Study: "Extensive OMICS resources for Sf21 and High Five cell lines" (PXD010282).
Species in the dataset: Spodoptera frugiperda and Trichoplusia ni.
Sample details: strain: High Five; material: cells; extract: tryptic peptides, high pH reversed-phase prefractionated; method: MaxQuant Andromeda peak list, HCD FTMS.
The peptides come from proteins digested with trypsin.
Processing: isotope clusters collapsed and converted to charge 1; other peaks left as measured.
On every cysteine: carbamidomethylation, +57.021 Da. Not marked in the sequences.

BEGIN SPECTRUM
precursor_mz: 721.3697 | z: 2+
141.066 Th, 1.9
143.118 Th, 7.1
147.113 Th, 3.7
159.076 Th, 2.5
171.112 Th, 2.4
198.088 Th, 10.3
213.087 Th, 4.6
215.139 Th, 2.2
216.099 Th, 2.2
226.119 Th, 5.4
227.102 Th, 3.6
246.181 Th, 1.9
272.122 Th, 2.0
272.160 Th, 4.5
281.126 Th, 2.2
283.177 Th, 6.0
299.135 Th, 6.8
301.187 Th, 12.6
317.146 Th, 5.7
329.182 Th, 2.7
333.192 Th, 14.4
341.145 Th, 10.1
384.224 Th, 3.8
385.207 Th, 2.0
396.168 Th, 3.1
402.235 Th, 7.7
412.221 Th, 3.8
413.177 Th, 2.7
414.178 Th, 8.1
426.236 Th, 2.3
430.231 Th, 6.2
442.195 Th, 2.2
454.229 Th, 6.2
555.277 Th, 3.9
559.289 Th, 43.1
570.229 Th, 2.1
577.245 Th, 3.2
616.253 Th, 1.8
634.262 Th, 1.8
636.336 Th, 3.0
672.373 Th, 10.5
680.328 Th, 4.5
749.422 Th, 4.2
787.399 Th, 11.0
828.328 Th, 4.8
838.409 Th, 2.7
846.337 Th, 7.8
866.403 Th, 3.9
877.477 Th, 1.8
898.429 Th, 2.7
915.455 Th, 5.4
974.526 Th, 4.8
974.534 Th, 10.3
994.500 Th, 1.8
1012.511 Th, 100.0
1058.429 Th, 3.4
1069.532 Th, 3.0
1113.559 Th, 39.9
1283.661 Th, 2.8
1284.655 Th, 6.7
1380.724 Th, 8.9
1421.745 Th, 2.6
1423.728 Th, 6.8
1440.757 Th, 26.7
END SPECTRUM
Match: GTGITPQDLPEWK (confidence 99%)
Molecular formula: C65H100N16O21 | Theoretical neutral mass: 1440.7249 Da | Intensity explained: 67%
Ion assignments:
147.113	y1 +K
333.192	y2 +W
559.289	y4 +PE
672.373	y5 +L
787.399	y6 +D
915.455	y7 +Q
1012.511	y8 +P
1113.559	y9 +T
1283.661	y11 +GI
159.076	b2 +GT
216.099	b3 +G
329.182	b4 +I
430.231	b5 +T
898.429	y7-NH3
994.500	y8-H2O
141.066	b2-H2O
198.088	b3-H2O
412.221	b5-H2O
301.187	a4
402.235	a5
143.118	internal-GI-CO
171.112	internal-GI
215.139	internal-IT
226.119	internal-PQ
227.102	internal-PE
272.160	internal-TGI
341.145	internal-PQD
442.195	internal-TPQD
454.229	internal-PQDL
680.328	internal-PQDLPE